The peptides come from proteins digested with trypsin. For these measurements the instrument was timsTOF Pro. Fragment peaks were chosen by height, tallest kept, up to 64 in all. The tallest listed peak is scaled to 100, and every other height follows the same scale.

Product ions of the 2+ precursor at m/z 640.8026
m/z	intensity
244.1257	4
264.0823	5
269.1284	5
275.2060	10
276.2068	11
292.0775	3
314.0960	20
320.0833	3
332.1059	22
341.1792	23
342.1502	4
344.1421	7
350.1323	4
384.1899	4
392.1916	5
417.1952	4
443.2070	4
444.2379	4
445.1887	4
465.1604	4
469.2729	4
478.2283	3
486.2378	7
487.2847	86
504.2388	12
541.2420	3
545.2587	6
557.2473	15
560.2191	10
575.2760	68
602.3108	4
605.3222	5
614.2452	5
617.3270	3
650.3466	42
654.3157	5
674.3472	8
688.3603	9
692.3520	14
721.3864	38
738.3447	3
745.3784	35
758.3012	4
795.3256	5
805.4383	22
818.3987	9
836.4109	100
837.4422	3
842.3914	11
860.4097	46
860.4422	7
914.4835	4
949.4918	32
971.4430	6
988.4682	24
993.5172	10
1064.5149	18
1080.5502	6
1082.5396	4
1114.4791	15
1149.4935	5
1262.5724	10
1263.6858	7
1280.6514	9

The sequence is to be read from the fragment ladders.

The precursor ion at m/z 640.8026 carries charge 2+, so its neutral mass is 1279.591 Da.

Series: y; read from: C-terminus; start: water plus a proton (19.018):
y2 275.2060: +256.1882 = a mass that would fit K + K
y4 487.2847: +212.0787 = maybe D + P; order not shown
y5 650.3466: +163.0619 = Y
y6 721.3864: +71.0398 = A
y7 836.4109: +115.0245 = D
y8 949.4918: +113.0809 = L/I
y9 1064.5149: +115.0231 = D
Subtract the last y ion from the whole peptide (MH+): 216.08 = maybe D + T, or E + S; order not shown

b-ion ladder, read starting at the N-terminus, from a single proton (1.007):
b ion 332.1059: +331.0986 = residues not identified by this step
b ion 445.1887: +113.0828 = L/I
b ion 560.2191: +115.0304 = D

Sequence with mass gaps: [gap 216.08]DLDAY[gap 212.0787][gap 256.1882]. L = Leu or Ile.

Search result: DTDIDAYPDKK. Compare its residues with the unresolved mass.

- DT: calculated 216.075, observed 216.08
- PD: calculated 212.080, observed 212.0787
- KK: calculated 256.190, observed 256.1882
Calculated mass 1279.593 Da; observed 1279.591 Da.

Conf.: firm
Marked peaks: 244.13 (internal DK) | 275.21 (y2) | 314.10 (b3-H2O) | 332.11 (b3) | 341.18 (internal PDK) | 344.14 (internal DID) | 350.13 (internal DAY) | 417.20 (a4) | 445.19 (b4) | 469.27 (y4-H2O) | 487.28 (y4) | 504.24 (internal YPDK) | 560.22 (b5) | 650.35 (y5) | 721.39 (y6) | 818.40 (y7-H2O) | 836.41 (y7) | 949.49 (y8) | 1064.51 (y9)